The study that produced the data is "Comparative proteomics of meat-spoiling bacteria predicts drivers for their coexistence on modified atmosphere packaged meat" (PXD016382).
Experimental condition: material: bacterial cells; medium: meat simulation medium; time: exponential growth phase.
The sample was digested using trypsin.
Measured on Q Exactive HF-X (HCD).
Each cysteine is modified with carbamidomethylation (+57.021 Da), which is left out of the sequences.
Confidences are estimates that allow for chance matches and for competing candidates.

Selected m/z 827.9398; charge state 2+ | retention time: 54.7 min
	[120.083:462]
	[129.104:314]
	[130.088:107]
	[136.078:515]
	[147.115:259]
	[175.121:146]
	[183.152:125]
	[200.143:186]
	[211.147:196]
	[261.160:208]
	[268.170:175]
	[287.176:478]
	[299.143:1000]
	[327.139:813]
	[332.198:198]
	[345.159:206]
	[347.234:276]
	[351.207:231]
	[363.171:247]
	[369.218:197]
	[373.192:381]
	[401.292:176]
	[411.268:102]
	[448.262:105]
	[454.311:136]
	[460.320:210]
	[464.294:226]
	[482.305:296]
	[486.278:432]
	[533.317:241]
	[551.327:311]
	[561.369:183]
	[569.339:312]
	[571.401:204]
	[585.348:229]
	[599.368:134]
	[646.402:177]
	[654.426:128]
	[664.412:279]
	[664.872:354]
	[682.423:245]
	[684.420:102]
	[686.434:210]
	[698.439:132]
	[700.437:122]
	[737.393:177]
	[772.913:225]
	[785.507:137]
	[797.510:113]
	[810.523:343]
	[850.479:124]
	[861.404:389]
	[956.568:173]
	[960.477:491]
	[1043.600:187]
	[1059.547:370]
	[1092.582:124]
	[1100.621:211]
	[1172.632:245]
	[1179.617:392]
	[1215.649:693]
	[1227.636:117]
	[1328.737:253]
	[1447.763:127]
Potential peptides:
#1 FTNISNQLSNEFLK (confidence 90%)
Modifications: none
Theoretical neutral mass: 1653.8362 Da
Precursor error: +17.4 ppm
Bond coverage: 6 of 13
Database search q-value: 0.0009
Neutral mass: 1653.865 Da
Order taken from the database: F1-N3, N6-Q7, S9-L13
Assigned peaks:
147.115 y1+
737.393 y6+
850.479 y7+
1092.582 y9+
1179.617 y10+
363.171 b3+
129.104 y1-H2O+
130.088 y1-NH3+
345.159 b3-H2O+
120.083 immonium F